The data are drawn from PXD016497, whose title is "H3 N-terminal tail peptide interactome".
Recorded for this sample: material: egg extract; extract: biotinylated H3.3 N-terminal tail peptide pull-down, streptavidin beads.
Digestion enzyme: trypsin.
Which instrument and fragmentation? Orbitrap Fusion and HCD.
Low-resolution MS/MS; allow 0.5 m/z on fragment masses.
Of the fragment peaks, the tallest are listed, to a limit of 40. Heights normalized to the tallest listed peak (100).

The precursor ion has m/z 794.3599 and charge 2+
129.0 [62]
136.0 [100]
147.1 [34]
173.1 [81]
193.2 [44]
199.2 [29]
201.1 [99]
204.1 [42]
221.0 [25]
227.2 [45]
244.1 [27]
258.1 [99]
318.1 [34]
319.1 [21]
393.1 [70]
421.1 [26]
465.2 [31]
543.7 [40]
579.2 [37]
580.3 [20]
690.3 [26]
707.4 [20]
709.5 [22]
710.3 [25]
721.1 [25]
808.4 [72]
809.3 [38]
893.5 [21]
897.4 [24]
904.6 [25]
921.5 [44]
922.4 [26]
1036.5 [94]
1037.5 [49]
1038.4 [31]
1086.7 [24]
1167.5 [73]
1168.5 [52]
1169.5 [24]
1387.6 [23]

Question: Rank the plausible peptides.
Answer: AEGYMDLTQNFNGK
Match probability: 0.99

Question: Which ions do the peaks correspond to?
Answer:
  129.0 y1-18
  136.0 imm Y
  147.1 y1
  173.1 a2
  201.1 b2
  204.1 y2
  258.1 b3
  318.1 y3
  393.1 a4
  421.1 b4
  465.2 y4
  579.2 y5
  690.3 y6-17
  707.4 y6
  808.4 y7
  809.3 y7 isotope
  921.5 y8
  922.4 y8 isotope
  1036.5 y9
  1037.5 y9 isotope
  1167.5 y10
  1168.5 y10 isotope
  1387.6 y12

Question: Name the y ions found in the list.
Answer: y1, y2, y3, y4, y5, y6, y7, y8, y9, y10 and y12.

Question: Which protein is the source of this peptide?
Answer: Ribosome quality control complex subunit NEMF (nemf.L, A0A1L8F9T4), residues 232 to 245 (not unique: other genes encoding it, 1).